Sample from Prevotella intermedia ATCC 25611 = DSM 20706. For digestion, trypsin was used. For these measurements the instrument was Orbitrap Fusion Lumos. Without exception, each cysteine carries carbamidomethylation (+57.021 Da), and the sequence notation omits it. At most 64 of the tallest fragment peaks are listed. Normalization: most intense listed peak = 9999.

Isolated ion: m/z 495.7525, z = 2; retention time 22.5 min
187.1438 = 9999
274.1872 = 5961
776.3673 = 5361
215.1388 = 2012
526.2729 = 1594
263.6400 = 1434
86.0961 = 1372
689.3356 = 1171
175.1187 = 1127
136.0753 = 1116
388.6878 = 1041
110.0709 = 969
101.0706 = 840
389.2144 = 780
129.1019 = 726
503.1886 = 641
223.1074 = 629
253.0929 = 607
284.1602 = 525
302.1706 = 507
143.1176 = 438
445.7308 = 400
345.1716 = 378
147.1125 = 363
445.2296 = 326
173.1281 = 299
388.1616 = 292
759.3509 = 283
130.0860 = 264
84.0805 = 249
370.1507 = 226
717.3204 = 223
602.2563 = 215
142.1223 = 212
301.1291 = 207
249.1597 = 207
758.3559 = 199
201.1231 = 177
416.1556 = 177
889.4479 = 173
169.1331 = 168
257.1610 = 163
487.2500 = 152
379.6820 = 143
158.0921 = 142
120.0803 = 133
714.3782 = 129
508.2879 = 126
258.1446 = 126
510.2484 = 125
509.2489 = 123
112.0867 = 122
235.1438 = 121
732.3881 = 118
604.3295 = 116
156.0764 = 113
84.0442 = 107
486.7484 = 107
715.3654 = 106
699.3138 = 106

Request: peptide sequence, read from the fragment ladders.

In neutral form, the 2+ precursor at m/z 495.7525 has a mass of 989.490 Da.

y ladder from the C-terminus, baseline water + proton = 19.018:
y1 175.1187: +156.1009 = R
y2 274.1872: +99.0685 = V
y3 389.2144: +115.0272 = D
y4 526.2729: +137.0585 = H
y5 689.3356: +163.0627 = Y
y6 776.3673: +87.0317 = S
y7 889.4479: +113.0806 = L/I
The gap from the last y ion to the whole peptide (MH+) is 101.05, which corresponds to T

b series | from N-terminus | start H+ (1.007):
b2 215.1388: +214.1315 = a gap, perhaps L/I + T
b3 302.1706: +87.0318 = S
b? 717.3204: +415.1498 = a gap, not read here
Remainder from the last b ion to MH+ minus water: 255.17 = a gap, perhaps R + V

Calculated mass 989.493 Da; matched peptide TLSYHDVR. These steps cannot tell L from I.

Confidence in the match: very high, 99%
Peak labels: immonium L/I 86.0961 | immonium H 110.0709 | immonium R-NH3 112.0867 | immonium Y 136.0753 | y1-NH3 158.0921 | int(LS-CO) 173.1281 | y1 175.1187 | a2 187.1438 | int(LS) 201.1231 | b2 215.1388 | int(HD) 253.0929 | y2-NH3 257.1610 | y4(2+) 263.6400 | y2 274.1872 | b3-H2O 284.1602 | int(YH) 301.1291 | b3 302.1706 | y5(2+) 345.1716 | int(SYH-H2O) 370.1507 | y6-H2O(2+) 379.6820 | int(SYH) 388.1616 | y6(2+) 388.6878 | y3 389.2144 | int(YHD) 416.1556 | y7(2+) 445.2296 | parent-H2O(2+) 486.7484 | int(SYHD) 503.1886 | y4-NH3 509.2489 | y4 526.2729 | y5 689.3356 | b6-H2O 699.3138 | b6 717.3204 | y6-H2O 758.3559 | y6 776.3673 | y7 889.4479